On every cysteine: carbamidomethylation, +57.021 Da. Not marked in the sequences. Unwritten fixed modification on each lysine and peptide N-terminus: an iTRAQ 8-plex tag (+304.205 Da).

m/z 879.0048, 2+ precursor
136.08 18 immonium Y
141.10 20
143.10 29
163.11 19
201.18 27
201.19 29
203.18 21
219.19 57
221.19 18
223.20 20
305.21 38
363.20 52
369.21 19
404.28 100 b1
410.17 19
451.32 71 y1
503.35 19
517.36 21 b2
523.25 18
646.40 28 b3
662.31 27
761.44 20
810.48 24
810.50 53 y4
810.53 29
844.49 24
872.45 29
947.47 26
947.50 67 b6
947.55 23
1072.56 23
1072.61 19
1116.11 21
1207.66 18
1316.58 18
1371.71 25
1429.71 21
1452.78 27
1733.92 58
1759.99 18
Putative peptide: VLEGEDPYVK [99%]
Modifications: only the fixed ones | Chemical formula: C66[13C]14H129N17[15N]2O24 | Calculated monoisotopic mass: 1755.9868 Da | Precursor error: +4.7 ppm | Bonds covered: 5 of 9 | Neutral mass: 1755.995 Da | Residues whose order the peaks leave open: G4-D6, P7-V9

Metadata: Source organism: Arachis hypogaea. Sample conditions: run type: fraction series; material: shell; extract: high-pH reversed-phase peptide fraction; itraq channels: mixed treatment conditions. Protease: trypsin. Instrument | TripleTOF 5600.